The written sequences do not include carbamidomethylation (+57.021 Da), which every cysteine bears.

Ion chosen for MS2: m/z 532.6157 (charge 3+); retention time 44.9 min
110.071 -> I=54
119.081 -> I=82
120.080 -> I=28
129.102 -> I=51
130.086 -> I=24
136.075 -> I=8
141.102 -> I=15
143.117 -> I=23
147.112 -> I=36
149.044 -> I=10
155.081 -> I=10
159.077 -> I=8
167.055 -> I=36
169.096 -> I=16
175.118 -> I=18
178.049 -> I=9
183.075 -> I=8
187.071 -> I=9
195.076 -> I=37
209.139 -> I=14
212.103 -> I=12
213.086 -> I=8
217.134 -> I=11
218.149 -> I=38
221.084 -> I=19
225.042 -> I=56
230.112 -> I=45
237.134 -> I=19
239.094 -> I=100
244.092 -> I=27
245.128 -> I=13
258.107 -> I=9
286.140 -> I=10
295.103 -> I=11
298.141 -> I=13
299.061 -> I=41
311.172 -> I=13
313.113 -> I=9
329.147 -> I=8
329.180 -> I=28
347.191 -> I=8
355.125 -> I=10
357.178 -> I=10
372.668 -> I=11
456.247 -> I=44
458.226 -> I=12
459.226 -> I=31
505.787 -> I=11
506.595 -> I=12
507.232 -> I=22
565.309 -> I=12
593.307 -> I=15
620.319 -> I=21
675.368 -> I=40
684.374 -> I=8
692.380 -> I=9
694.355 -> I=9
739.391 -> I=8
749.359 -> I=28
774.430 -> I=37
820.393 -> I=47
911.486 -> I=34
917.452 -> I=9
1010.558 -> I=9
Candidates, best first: {"TQADGLVHVSLQEAK": 0.99}
Chemical formula: C68H114N20O24; Calculated mass: 1594.8315 Da; Cleavages seen: 8 of 14; Protein: Soluble pyridine nucleotide transhydrogenase (sthA, A0A0K2G993); Protein positions: 242-256; Neutral mass: 1594.825 Da
Ions assigned: {"147.112": "y1", "218.149": "y2", "347.191": "y3", "675.368": "y6", "774.430": "y7", "911.486": "y8", "456.247": "y8^2+", "1010.558": "y9", "505.787": "y9^2+", "230.112": "b2", "129.102": "y1-H2O", "130.086": "y1-NH3", "329.180": "y3-H2O", "458.226": "y4-NH3", "739.391": "y14-NH3^2+", "212.103": "b2-H2O", "213.086": "b2-NH3", "244.092": "int ADG", "286.140": "int DGL", "329.147": "int QEA", "357.178": "int ADGL", "110.071": "imm H"}

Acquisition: The sample was sourced from Nitrospira moscoviensis. Sample conditions: run type: fraction series; strain: M-1; genome: NZ_CP011801.1; material: cells; medium: NOB mineral salts medium with nitrite; setting: membrane bioreactor, steady state; extract: soluble protein fraction, high pH reversed-phase fractionated; fraction: high pH fraction 8. For digestion, trypsin was used. The spectra were recorded on Q Exactive.